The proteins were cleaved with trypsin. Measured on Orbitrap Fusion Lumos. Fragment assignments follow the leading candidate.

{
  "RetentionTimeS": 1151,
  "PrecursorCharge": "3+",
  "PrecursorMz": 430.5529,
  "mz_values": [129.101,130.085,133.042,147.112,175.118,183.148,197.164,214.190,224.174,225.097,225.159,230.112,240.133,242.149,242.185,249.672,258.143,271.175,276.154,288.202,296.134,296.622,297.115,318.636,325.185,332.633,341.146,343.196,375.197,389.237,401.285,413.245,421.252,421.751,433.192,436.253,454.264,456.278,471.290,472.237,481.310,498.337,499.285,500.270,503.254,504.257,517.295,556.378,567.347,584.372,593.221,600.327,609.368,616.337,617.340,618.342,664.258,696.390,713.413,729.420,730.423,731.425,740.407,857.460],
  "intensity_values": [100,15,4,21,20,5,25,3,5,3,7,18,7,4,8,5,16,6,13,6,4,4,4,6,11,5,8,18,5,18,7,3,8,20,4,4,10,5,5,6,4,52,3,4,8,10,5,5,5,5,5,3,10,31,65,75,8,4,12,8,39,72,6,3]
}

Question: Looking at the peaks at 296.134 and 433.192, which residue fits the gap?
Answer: The interval measures 137.058 and matches histidine (H), residue mass 137.059.

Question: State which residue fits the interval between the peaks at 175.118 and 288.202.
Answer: Between the peaks lies a gap of 113.084, matching leucine or isoleucine (L/I), for which the residue mass is 113.084.

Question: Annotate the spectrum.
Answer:
m/z 133.04: immonium C(cam)
m/z 175.12: y1
m/z 249.67: y4^2
m/z 271.18: y2-17
m/z 288.20: y2
m/z 296.13: b3
m/z 297.12: b5^2
m/z 332.63: b6^2
m/z 401.29: y3
m/z 433.19: b4
m/z 481.31: y4-17
m/z 498.34: y4
m/z 593.22: b5
m/z 609.37: y5-17
m/z 664.26: b6
m/z 857.46: y7

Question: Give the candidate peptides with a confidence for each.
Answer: TGHHC[Carbamidomethyl]AQPILR
Match probability: 99%
Not ruled out: none
Likely co-fragmented peptide: KLTQIEK, 2+, precursor 430.26. Ions: y1 147.11, b2 242.19, y2 276.15, y3 389.24, b4 471.29, y4 517.30, b5 584.37, y5 618.34, b6 713.41, y6 731.43